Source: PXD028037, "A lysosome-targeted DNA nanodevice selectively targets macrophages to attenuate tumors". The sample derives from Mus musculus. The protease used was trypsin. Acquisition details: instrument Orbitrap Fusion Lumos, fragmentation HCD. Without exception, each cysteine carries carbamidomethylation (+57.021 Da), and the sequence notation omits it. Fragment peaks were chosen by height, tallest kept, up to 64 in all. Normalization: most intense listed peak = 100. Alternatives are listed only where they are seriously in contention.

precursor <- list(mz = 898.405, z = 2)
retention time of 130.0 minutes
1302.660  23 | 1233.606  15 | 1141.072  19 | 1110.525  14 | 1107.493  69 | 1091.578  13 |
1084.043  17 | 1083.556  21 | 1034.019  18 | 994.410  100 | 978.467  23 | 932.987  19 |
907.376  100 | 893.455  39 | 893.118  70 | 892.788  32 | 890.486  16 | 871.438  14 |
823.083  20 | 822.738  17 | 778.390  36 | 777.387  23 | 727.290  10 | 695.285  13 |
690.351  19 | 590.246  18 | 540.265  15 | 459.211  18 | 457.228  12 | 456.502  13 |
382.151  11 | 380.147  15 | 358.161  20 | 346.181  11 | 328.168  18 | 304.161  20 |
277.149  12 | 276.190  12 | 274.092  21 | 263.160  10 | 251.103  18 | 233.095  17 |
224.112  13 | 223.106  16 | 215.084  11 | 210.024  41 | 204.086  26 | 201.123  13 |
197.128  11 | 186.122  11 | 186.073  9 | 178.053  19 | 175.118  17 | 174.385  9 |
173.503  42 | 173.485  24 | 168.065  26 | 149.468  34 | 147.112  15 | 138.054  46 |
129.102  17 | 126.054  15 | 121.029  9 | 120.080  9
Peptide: MTIEDVLSPDTCVCR - near certain, 99%
Modifications: only the fixed ones
Chemical formula: C72H122N20O27S3
Calculated monoisotopic mass: 1794.7950 Da
Bond coverage: 8 of 14
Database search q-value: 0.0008
Taxon: Mus musculus
Observed mass: 1794.795 Da
Assignments:
m/z 175.118: y1
m/z 215.084: b2-H2O
m/z 233.095: b2
m/z 328.168: b3-H2O
m/z 346.181: b3
m/z 358.161: int IED
m/z 457.228: int IEDV
m/z 459.211: int TIED
m/z 590.246: b5
m/z 695.285: y5
m/z 871.438: b8-H2O
m/z 907.376: y7
m/z 994.410: y8
m/z 1107.493: y9